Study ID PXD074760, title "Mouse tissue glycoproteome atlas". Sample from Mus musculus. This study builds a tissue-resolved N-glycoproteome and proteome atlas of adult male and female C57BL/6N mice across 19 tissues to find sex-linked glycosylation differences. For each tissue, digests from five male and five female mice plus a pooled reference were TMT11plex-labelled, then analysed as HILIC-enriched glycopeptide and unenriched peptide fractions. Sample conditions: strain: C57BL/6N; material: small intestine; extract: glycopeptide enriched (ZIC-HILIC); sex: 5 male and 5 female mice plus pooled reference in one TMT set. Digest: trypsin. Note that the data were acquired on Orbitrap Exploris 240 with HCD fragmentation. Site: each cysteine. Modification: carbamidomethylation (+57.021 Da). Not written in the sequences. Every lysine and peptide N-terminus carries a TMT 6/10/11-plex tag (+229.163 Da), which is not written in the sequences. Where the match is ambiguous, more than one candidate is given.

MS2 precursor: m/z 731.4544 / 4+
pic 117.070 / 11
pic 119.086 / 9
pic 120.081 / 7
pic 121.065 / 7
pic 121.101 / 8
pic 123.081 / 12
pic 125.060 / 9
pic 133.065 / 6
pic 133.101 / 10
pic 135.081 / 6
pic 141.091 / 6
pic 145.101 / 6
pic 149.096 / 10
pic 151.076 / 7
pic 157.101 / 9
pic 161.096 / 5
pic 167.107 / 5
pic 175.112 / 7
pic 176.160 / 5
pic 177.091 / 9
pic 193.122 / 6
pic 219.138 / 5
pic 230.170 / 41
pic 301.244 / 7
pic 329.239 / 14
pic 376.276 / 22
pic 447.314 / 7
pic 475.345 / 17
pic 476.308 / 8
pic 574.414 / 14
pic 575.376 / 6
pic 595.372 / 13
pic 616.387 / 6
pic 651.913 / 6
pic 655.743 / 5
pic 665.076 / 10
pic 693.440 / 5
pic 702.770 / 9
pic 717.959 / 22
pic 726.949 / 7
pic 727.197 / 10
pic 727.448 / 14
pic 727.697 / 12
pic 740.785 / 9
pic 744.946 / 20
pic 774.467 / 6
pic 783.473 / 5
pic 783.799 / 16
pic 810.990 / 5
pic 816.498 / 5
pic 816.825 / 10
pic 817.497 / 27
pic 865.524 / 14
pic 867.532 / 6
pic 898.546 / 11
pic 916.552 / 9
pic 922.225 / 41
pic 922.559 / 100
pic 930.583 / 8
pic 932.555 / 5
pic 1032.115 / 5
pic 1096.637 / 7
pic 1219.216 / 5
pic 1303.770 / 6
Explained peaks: {"y1 +K": 376.276, "y2 +V": 475.345, "y3 +V": 574.414, "y5 +NE": 817.497, "y6 +I": 930.583, "y8(2+) +KF": 717.959, "y10(2+) +AD": 810.990, "y11(2+) +I": 867.532, "y14(3+) +QKE": 783.473, "y15(3+) +V": 816.498, "y16(3+) +F": 865.524, "b1 +V": 329.239, "b2 +F": 476.308, "b3 +V": 575.376, "b6(2+) +QKE": 595.372, "b7(2+) +I": 651.913, "b9(2+) +AD": 744.946, "b11(3+) +KF": 665.076, "b12(3+) +I": 702.770, "b13(3+) +N": 740.785, "b14(3+) +E": 783.799, "b15(3+) +V": 816.825, "a1": 301.244, "p-H2O(4+)": 726.949, "p-NH3(4+)": 727.197, "Imm-F": 120.081, "whole tag": 230.170, "p-NH3(4+)+i": 727.448, "p-NH3(4+)+2i": 727.697}
First choice: VFVQKEIADKFINEVVK, secure
Formula: C126[13C]16H232N26[15N]4O34
Intensity explained: 49%
Bonds covered: 12 of 16
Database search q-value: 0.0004
Order taken from the database: Q4-E6, A8-D9, K10-F11